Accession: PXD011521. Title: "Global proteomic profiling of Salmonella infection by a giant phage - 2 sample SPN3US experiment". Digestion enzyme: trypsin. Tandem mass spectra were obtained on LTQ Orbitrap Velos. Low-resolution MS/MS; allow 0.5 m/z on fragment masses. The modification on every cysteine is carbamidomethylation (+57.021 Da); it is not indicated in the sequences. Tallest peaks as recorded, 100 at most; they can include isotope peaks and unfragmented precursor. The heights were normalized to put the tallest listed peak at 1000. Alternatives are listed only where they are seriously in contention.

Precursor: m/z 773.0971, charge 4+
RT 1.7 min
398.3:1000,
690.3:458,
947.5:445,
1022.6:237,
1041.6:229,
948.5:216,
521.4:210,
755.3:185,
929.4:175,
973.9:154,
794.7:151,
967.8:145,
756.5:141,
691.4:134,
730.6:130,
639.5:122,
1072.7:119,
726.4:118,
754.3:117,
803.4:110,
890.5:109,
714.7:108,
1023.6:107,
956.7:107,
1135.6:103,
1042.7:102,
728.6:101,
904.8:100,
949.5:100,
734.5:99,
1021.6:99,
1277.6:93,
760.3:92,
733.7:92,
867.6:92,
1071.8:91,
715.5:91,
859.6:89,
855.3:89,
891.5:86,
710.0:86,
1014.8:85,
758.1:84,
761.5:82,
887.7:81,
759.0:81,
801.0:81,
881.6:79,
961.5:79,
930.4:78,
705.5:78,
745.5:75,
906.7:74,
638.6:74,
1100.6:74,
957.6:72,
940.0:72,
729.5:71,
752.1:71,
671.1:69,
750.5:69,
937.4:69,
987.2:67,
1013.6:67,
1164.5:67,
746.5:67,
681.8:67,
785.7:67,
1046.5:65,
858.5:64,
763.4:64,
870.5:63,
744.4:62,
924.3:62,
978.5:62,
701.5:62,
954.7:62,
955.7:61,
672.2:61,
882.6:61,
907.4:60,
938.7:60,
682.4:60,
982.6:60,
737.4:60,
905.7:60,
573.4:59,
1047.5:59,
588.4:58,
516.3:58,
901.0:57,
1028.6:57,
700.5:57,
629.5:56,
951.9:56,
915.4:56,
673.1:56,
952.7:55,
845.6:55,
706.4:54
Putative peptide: GIM(+15.99)EGEYDHLPEQAFYM(+15.99)VGSIDEAVEK
Reliability: confident, 98%
Chemical formula: C135H201N31O48S2 | Calculated monoisotopic mass: 3088.3682 Da | Error: -2.9 ppm | Intensity explained: 24% | Neutral mass: 3088.359 Da | Order not fixed by the main ion series: G1-I2, M3-H9, L10-F15, Y16-M17, D22-K27
Peak labels: 690.3 [y(6)], 691.4 [y(6) 13C], 803.4 [y(7)], 867.6 [b(15)^2], 890.5 [y(8)], 929.4 [y(9)-H2O], 930.4 [y(9)-H2O 13C], 947.5 [y(9)], 948.5 [y(9) 13C], 973.9 [y(25)^3], 1021.6 [y(18)^2], 1022.6 [b(17)^2], 1028.6 [y(10)-H2O], 1046.5 [y(10)], 1100.6 [b(19)^2]